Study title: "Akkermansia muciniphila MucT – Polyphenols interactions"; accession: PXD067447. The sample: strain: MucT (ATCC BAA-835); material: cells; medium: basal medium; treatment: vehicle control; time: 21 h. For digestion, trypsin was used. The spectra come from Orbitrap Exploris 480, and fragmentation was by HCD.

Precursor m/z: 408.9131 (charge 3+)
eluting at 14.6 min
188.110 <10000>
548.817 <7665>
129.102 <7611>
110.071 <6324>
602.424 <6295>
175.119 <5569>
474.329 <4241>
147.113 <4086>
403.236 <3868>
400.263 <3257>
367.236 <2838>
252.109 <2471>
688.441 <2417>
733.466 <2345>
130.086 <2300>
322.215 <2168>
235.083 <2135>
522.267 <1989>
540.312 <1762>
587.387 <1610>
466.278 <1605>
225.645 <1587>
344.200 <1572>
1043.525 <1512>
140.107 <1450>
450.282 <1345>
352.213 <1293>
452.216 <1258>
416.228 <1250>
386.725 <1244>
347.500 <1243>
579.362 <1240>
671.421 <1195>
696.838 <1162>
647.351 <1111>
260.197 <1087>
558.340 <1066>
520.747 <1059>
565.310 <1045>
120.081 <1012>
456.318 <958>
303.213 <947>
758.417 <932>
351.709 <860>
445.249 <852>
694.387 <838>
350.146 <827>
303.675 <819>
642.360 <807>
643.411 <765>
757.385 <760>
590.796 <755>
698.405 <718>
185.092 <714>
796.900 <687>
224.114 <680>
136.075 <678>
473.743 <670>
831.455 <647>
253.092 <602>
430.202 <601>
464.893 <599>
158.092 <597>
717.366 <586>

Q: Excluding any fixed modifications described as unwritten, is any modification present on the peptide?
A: The answer is no.

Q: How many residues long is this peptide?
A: Its length is 9 residues.

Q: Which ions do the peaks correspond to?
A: 175.119 -> y1 +R, 303.213 -> y2 +K, 450.282 -> y3 +F, 225.645 -> y3²⁺, 565.310 -> y4 +D, 548.817 -> y8²⁺, 158.092 -> y1-NH3, 647.351 -> y5-NH3, 758.417 -> b6-NH3, 403.236 -> precursor-NH3³⁺, 120.081 -> immonium F, 136.075 -> immonium Y

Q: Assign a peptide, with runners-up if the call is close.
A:
1. KYRLVDFKR (confidence 99%)
Likely co-fragmented peptide: VNHPSLPDHPDHDLYKR, charge 5, m/z 408.81; its peaks: 466.278 -> y3, 579.362 -> y4, 694.387 -> y5, 1043.525 -> y8